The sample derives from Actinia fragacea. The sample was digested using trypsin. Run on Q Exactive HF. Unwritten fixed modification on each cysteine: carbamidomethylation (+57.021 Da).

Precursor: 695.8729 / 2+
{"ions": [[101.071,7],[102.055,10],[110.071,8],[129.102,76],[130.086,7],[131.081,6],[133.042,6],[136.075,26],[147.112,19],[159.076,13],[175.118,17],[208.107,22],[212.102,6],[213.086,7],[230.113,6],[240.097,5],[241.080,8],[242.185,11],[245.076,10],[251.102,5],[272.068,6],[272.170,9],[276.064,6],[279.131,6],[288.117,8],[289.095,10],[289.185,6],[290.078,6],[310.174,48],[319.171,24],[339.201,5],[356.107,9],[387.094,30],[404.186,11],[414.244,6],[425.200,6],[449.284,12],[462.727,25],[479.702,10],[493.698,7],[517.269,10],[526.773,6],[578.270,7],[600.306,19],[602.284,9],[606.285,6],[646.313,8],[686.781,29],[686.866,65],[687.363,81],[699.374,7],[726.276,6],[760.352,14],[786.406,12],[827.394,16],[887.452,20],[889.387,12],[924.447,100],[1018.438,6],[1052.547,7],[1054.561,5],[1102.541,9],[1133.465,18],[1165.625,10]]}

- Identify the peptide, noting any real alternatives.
  QPIKPPQPADGSR
Match confidence: 0.99

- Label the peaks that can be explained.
  m/z 101.071: a1
m/z 175.118: y1
m/z 208.107: b2-H2O
m/z 242.185: internal-IK
m/z 319.171: y3
m/z 339.201: b3
m/z 449.284: b4-H2O
m/z 462.727: y9++
m/z 526.773: y10++
m/z 600.306: b12-NH3++
m/z 602.284: y6
m/z 606.285: internal-PPQPAD
m/z 686.866: precursor-H2O++
m/z 687.363: precursor-NH3++
m/z 827.394: y8
m/z 924.447: y9
m/z 1052.547: y10
m/z 1054.561: b10-H2O
m/z 1165.625: y11

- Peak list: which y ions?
  y1, y3, y6, y8, y9, y10 and y11.

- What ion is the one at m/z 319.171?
  m/z: 319.171 | Ion: y3 | Description: the last 3 residues (GSR), charge 1+

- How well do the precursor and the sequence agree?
  The m/z should be 695.8755 in theory, so the error is -3.7 ppm.

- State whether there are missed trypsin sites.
  None.